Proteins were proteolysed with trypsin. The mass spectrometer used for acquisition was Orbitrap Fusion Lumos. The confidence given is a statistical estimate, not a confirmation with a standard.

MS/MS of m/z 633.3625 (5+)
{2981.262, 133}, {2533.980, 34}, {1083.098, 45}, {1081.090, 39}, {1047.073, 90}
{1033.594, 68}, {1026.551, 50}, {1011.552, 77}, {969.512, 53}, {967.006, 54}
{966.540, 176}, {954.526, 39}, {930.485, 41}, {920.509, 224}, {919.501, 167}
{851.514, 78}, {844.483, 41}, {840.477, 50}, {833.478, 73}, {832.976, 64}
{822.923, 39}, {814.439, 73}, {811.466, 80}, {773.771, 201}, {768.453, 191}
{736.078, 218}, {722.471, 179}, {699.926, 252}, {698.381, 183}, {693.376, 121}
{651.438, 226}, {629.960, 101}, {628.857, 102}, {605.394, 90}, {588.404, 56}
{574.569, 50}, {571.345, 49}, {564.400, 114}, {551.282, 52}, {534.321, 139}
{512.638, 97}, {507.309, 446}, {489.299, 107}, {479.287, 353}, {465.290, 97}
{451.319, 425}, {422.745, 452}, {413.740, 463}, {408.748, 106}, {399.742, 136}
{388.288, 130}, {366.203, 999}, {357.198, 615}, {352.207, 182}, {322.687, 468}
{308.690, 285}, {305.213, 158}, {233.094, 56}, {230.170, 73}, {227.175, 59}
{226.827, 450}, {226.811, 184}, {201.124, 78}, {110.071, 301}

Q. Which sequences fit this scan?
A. [TMTpro]-TTHSLLIADELEHK[TMTpro]DEASLK[TMTpro]
Probability: 99%

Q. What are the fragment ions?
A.
* 451.319 = y(1)
* 564.400 = y(2)
* 651.438 = y(3)
* 722.471 = y(4)
* 851.514 = y(5)
* 966.540 = y(6)
* 699.926 = y(7)++
* 768.453 = y(8)++
* 512.638 = y(8)+++
* 832.976 = y(9)++
* 1011.552 = y(12)++
* 1047.073 = y(13)++
* 698.381 = y(13)+++
* 736.078 = y(14)+++
* 773.771 = y(15)+++
* 811.466 = y(16)+++
* 840.477 = y(17)+++
* 507.309 = b(2)
* 322.687 = b(3)++
* 366.203 = b(4)++
* 844.483 = b(5)
* 422.745 = b(5)++
* 479.287 = b(6)++
* 571.345 = b(8)++
* 628.857 = b(9)++
* 693.376 = b(10)++
* 814.439 = b(12)++
* 489.299 = b(2)-H2O
* 357.198 = b(4)-H2O++
* 413.740 = b(5)-H2O++
* 629.960 = p-NH3^5
* 201.124 = SL internal
* 227.175 = LL internal
* 110.071 = H immonium
* 305.213 = intact tag
* 833.478 = y(9)++ isotope